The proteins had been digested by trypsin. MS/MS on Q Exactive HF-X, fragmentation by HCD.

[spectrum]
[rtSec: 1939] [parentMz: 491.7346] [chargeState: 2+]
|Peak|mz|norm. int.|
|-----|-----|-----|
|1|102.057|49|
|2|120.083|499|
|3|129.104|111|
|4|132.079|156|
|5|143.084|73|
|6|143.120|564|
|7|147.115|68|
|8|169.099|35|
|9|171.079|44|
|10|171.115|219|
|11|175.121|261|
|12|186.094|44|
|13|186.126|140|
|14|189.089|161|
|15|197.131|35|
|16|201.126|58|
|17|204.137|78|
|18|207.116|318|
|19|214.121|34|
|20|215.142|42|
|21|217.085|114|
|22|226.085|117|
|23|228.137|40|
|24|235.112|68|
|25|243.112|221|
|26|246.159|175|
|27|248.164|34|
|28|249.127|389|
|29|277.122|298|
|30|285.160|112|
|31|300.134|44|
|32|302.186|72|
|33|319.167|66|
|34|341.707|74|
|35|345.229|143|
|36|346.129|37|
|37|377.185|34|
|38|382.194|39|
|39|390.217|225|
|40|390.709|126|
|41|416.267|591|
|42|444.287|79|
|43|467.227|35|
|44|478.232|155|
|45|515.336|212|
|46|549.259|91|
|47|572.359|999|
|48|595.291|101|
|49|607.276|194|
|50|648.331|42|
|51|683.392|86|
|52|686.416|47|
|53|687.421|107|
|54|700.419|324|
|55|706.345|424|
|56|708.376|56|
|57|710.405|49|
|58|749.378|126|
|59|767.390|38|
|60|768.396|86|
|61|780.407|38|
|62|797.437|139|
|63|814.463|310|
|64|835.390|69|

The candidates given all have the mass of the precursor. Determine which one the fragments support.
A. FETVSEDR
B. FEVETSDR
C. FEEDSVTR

FEVETSDR, option B.

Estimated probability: 99%
Peaks accounted for:
175.121 y(1)
377.185 y(3)
478.232 y(4)
607.276 y(5)
706.345 y(6)
835.390 y(7)
277.122 b(2)
249.127 a(2)
102.057 imm(E)
120.083 imm(F)